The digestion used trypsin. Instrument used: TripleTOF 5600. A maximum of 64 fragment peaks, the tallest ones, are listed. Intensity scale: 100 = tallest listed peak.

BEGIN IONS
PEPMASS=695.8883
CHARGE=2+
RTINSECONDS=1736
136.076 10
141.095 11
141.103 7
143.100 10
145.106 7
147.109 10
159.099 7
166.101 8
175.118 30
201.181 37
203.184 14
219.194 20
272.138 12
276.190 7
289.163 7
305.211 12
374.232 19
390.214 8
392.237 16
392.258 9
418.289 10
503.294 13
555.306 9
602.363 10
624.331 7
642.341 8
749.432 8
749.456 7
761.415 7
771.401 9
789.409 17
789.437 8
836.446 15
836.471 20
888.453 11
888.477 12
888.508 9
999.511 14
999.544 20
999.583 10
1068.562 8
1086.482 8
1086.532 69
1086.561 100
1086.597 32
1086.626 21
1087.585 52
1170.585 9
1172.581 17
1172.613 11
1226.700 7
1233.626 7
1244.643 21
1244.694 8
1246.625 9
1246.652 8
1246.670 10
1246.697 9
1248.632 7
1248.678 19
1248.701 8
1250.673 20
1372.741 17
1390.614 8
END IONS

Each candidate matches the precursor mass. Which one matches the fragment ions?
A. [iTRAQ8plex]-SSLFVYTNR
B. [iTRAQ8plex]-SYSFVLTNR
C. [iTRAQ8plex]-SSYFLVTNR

Candidate B: [iTRAQ8plex]-SYSFVLTNR.

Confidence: secure, 99%
Peak identities: y1 (175.118); y7 (836.471); b4 (789.409); y8 (999.511); y4 (503.294); cleaved tag (305.211); b5 (888.477); y2-17 (272.138); y5 (602.363); immonium Y (136.076); b4-18 (771.401); b2 (555.306); y6 (749.432); b3 (642.341); y3 (390.214); b3-18 (624.331); y2 (289.163); a4 (761.415)